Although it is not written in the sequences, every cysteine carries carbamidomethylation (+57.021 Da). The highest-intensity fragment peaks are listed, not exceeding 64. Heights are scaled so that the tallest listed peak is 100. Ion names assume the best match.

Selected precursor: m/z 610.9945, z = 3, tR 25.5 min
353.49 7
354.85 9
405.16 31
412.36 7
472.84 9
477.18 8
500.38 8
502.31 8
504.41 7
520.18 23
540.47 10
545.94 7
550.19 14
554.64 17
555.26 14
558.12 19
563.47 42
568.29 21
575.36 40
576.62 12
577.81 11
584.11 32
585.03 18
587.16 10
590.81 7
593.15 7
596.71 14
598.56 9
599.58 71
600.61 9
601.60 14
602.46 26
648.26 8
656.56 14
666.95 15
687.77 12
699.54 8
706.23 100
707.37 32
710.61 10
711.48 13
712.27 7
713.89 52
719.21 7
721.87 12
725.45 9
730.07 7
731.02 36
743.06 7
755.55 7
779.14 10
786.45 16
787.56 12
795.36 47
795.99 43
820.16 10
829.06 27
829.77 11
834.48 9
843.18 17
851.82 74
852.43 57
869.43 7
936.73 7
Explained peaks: 405.16 y3, 520.18 y4, 545.94 y8++, 563.47 b9++, 602.46 y9++, 656.56 b10++, 666.95 y10++, 706.23 y5, 707.37 y5 iso1, 713.89 b11++, 731.02 y11++, 755.55 b12-H2O++, 795.36 y12++, 829.06 b13++, 834.48 y6, 851.82 y13++, 869.43 b7
Possible sequences:
1. KIEKEIQQKWDTER, 99%
Modified residues: none
Molecular formula: C80H131N23O26
Precursor mass error: -1.0 ppm
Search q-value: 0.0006
Taxon: Homo sapiens
Precursor neutral mass: 1829.962 Da
Residues the ladder does not order: T12-E13

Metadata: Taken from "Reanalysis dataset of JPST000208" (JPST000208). This one is from Homo sapiens. Sample conditions: material: cultured cells; health: colorectal cancer; mixed cell lines: SW480 (non-metastatic) and SW620 (metastatic). Digestion protease: trypsin. Which instrument? LTQ Orbitrap Velos. The fragment scans are low resolution (about ±0.5 m/z).